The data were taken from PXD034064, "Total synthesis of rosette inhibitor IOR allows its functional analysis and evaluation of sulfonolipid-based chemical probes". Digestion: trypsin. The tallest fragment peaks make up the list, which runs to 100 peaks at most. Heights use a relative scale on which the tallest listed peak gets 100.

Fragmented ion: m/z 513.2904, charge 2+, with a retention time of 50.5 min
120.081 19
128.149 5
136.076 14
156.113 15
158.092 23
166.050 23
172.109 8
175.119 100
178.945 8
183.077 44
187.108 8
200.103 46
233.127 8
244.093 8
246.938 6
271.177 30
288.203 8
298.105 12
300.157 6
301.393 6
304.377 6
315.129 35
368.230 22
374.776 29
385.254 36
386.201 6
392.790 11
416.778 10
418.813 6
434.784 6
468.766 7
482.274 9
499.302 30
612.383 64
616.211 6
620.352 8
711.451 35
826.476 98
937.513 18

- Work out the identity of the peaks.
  [(175.119, "y1"), (288.203, "y2"), (385.254, "y3"), (499.302, "y4"), (612.383, "y5"), (711.451, "y6"), (826.476, "y7"), (200.103, "b2"), (315.129, "b3"), (158.092, "y1-NH3"), (271.177, "y2-NH3"), (368.230, "y3-NH3"), (482.274, "y4-NH3"), (937.513, "y8-NH3"), (468.766, "y8-H2O^2"), (183.077, "b2-NH3"), (298.105, "b3-NH3"), (172.109, "a2"), (244.093, "internal QD")]

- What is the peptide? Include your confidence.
  AQDVLNPLR
P(correct): 0.99

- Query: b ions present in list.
  b2 and b3.

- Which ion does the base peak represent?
  m/z 175.119 = y1; the last residue (R), charge 1+.

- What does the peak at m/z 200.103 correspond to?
  mz=200.103; ion=b2; description=the first 2 residues (AQ), charge 1+